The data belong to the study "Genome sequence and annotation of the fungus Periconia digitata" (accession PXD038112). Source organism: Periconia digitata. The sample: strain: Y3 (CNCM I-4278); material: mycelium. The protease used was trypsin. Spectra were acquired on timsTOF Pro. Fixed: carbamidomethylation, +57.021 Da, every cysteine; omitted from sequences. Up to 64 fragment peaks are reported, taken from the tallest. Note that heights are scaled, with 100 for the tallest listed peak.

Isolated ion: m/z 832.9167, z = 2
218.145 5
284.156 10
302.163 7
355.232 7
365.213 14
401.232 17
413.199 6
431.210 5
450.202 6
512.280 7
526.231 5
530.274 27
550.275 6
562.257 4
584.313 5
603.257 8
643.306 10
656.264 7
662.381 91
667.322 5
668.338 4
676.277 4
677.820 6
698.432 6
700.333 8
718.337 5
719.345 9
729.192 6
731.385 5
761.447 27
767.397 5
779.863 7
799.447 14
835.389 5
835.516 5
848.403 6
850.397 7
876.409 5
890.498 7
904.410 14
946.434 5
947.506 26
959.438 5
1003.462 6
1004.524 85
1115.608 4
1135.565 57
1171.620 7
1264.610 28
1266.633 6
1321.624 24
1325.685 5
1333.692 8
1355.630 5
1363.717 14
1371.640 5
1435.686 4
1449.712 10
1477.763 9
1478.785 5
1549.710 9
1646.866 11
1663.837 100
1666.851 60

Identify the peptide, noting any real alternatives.
STLVEMGGEVPTVFAK
How sure: very high

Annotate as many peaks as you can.
662.381 is y6, 1004.524 is y10, 1135.565 is y11, 1264.610 is y12, 530.274 is b5, 761.447 is y7, 947.506 is y9, 401.232 is b4, 904.410 is b9, 365.213 is y3, 643.306 is b6-H2O, 284.156 is b3-H2O, 700.333 is b7-H2O, 890.498 is y8, 302.163 is b3, 1003.462 is b10, 718.337 is b7, 218.145 is y2

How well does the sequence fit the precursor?
The expected m/z is 832.9318, making the error -18.2 ppm.

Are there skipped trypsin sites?
None present.

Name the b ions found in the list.
b3, b4, b5, b7, b9 and b10.

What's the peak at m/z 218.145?
That peak, m/z 218.145, is y2: the last 2 residues (AK), charge 1+.